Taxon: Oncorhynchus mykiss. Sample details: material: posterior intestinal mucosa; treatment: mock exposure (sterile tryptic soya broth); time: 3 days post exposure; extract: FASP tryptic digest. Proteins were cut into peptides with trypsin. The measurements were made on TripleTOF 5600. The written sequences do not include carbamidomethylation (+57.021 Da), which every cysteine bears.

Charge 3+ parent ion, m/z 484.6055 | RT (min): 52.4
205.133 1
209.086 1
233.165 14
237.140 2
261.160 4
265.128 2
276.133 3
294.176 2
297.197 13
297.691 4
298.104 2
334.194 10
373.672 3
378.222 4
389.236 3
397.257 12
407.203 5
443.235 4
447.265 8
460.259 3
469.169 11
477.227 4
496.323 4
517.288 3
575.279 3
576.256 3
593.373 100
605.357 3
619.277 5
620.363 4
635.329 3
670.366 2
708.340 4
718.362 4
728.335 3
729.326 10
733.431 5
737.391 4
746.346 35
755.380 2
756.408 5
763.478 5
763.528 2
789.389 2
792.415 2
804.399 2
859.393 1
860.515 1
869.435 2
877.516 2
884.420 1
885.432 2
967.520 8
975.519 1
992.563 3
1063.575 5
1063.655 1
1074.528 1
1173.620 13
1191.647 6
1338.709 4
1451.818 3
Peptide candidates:
1. LFQADNGLPVHIK (prob. 50%)
2. LFQADNGIPVHLK (prob. 50%)
Mass alone cannot separate the I and L versions.
Neutral mass: 1450.795 Da
Peak labels under the best match:
a2	233.165
b2	261.160
FQ internal	276.133
y5^2+	297.197
y3	397.257
b4-NH3	443.235
b4	460.259
y4	496.323
b5	575.279
y5	593.373
b7-H2O	728.335
b7-NH3	729.326
b7	746.346
y7	763.478
y8-NH3	860.515
y8	877.516
y9-NH3	975.519
y9	992.563
y10	1063.575
y11-H2O	1173.620
y11	1191.647
y12	1338.709